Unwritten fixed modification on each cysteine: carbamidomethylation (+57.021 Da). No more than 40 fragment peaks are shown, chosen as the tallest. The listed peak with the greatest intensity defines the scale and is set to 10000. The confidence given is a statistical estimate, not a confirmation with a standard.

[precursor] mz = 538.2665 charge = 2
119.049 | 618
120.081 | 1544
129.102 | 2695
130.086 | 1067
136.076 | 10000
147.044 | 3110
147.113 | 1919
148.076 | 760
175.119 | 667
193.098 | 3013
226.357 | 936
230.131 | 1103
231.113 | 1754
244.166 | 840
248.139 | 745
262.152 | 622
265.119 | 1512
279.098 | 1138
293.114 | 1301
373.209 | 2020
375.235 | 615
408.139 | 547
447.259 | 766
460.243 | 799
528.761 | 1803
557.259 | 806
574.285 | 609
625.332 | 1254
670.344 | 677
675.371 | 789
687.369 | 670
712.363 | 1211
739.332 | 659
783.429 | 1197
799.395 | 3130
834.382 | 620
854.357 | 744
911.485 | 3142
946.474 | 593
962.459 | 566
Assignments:
ion	m/z
immonium F	120.081
immonium Y	136.076
y1	175.119
a2	248.139
y2	262.152
y3	375.235
precursor-H2O^2+	528.761
y5	625.332
y6	712.363
y7	799.395
Best match: QFSSSYLSR isolated at M+1 [high, 90%]
Modifications: none
Calculated monoisotopic mass: 1073.5142 Da
Explained intensity: 37%
Bond coverage: 6 of 8
Neutral mass: 1074.518 Da (M+1 peak)

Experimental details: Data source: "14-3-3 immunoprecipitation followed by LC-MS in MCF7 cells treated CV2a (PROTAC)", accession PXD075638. Organism(s): Homo sapiens. Pan-14-3-3 antibody immunoprecipitation from 1 mg lysate on protein A/G magnetic beads, on-bead trypsin digestion, C18 desalting; nanoLC C18 50 cm, 68 min gradient, Orbitrap Exploris 480, DDA HCD positive mode. Sample details: strain: MCF7; material: cells; extract: pan-14-3-3 immunoprecipitation. Enzyme: trypsin. The peptide ions were fragmented by HCD; the mass spectrometer was Orbitrap Exploris 480.